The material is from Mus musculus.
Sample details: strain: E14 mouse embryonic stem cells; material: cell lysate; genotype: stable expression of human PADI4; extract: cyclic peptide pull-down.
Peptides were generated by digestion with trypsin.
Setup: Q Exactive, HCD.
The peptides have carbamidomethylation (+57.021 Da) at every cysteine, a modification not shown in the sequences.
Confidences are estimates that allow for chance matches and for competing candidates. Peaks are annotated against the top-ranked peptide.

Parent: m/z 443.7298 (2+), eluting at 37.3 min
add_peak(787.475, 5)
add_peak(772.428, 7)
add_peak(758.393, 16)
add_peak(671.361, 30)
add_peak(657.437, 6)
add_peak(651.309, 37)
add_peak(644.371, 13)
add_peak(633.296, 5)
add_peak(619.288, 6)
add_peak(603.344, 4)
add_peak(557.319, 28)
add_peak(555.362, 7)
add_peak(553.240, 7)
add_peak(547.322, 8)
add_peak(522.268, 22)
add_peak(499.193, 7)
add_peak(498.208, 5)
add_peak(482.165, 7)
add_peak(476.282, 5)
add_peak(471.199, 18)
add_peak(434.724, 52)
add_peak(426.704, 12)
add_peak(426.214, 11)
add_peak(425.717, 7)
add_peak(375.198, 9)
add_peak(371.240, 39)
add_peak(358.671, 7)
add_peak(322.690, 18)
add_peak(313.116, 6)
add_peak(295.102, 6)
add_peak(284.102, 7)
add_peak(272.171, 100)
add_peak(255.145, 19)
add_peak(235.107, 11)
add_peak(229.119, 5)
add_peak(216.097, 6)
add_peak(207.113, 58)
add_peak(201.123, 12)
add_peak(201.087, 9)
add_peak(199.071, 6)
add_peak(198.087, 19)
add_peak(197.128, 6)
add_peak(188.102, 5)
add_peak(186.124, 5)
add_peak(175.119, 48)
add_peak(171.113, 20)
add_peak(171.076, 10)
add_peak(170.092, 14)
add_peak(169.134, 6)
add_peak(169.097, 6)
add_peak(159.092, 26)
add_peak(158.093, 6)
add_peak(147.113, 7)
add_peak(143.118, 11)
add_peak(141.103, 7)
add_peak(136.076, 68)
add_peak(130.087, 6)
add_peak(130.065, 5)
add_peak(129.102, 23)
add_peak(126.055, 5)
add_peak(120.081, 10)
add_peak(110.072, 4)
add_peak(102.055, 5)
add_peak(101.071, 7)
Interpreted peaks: 272.171: y2; 434.724: p-H2O^2; 175.119: y1; 371.240: y3; 671.361: y5; 557.319: y4; 159.092: immonium W; 198.087: b2-H2O; 255.145: y2-NH3; 758.393: y6; 101.071: a1; 499.193: b4-NH3; 158.093: y1-NH3; 169.134: int. VP-CO; 197.128: int. VP; 313.116: b3-NH3; 199.071: b2-NH3; 216.097: b2; 188.102: a2; 498.208: b4-H2O
What it could be: {"QSNWVPR": 0.99}
Modifications: none
Molecular formula: C39H59N13O11
Theoretical neutral mass: 885.4457 Da
Bonds covered: 6 of 6
Precursor neutral mass: 885.445 Da